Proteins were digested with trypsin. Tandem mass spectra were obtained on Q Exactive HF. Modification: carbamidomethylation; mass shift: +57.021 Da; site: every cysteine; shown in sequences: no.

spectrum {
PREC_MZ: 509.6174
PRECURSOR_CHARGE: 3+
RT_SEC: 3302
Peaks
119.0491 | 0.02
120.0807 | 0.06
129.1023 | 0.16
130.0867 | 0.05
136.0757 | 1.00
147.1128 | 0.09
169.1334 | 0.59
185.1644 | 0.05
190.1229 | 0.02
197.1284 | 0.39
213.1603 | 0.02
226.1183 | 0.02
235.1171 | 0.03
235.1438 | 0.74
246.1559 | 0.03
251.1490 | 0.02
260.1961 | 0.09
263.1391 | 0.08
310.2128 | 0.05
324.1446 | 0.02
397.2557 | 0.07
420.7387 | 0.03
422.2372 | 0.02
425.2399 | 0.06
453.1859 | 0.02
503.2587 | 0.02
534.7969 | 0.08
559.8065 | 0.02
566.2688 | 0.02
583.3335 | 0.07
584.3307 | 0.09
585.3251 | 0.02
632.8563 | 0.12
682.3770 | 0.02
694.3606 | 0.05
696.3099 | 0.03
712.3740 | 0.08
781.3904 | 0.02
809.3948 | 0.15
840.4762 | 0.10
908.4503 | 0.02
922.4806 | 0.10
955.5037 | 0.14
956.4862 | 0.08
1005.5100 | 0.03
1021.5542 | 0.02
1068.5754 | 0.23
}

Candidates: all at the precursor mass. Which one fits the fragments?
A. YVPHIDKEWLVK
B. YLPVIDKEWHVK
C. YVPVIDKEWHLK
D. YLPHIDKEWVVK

C
Ion matches (b and y): 5 for A, 2 for B, 13 for C and 2 for D.

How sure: near certain, 99%
Fragment ions: {"136.0757": "immonium Y", "235.1438": "a2", "169.1334": "internal-VP-CO", "197.1284": "internal-VP", "1068.5754": "y8", "129.1023": "y1-H2O", "955.5037": "y7", "632.8563": "y10^2", "840.4762": "y6", "260.1961": "y2", "147.1128": "y1", "584.3307": "y9^2", "263.1391": "b2", "534.7969": "y8^2", "712.3740": "y5", "397.2557": "y3", "583.3335": "y4", "425.2399": "internal-PVID", "694.3606": "y5-H2O", "310.2128": "internal-PVI", "130.0867": "y1-NH3", "185.1644": "internal-VI-CO", "420.7387": "y6^2", "422.2372": "y10^3", "251.1490": "internal-HL", "453.1859": "internal-EWH", "324.1446": "internal-WH", "682.3770": "internal-PVIDKE", "566.2688": "internal-EWHL", "213.1603": "internal-VI"}